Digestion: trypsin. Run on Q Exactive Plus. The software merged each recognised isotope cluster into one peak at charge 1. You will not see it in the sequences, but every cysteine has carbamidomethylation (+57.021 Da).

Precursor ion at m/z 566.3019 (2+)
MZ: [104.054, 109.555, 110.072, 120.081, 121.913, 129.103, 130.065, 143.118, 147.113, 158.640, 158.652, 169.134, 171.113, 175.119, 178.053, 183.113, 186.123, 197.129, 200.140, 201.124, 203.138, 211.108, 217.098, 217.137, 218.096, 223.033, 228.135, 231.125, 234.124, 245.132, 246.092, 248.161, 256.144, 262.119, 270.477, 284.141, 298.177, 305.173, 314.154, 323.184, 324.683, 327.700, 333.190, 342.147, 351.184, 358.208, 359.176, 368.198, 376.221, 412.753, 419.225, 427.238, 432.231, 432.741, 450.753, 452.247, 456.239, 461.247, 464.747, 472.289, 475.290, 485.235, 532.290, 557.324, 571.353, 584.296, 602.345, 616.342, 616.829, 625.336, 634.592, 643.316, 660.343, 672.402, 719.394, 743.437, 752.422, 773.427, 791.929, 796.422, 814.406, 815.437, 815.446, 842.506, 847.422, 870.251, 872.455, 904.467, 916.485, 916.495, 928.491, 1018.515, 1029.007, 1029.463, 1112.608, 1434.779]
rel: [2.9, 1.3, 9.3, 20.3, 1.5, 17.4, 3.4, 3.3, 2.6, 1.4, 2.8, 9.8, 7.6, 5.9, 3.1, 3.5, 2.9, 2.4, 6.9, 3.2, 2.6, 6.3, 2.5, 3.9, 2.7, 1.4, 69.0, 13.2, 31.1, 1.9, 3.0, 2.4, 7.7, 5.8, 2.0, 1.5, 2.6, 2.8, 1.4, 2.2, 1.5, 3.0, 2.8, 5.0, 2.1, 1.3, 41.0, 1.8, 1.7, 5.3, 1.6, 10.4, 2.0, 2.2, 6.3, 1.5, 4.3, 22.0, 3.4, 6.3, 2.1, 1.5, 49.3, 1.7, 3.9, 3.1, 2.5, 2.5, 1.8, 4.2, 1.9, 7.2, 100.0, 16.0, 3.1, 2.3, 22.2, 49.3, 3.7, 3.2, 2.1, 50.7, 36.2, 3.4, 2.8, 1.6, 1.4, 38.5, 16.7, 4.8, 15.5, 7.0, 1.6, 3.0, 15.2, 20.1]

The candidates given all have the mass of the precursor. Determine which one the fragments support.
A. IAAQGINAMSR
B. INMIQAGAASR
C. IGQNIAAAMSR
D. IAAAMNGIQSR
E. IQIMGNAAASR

INMIQAGAASR, choice B. Matched b and y ions: 2 for A, 11 for B, 4 for C, 2 for D and 3 for E.

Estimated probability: 99%
Ions assigned:
- 175.12: y1
- 333.19: y3
- 461.25: y5
- 231.13: y5^2
- 532.29: y6
- 660.34: y7
- 773.43: y8
- 904.47: y9
- 1018.52: y10
- 228.14: b2
- 359.18: b3
- 643.32: y7-17
- 211.11: b2-17
- 342.15: b3-17
- 200.14: a2
- 217.14: internal-MI-28
- 218.10: internal-NM-28
- 245.13: internal-MI
- 246.09: internal-NM
- 104.05: M immonium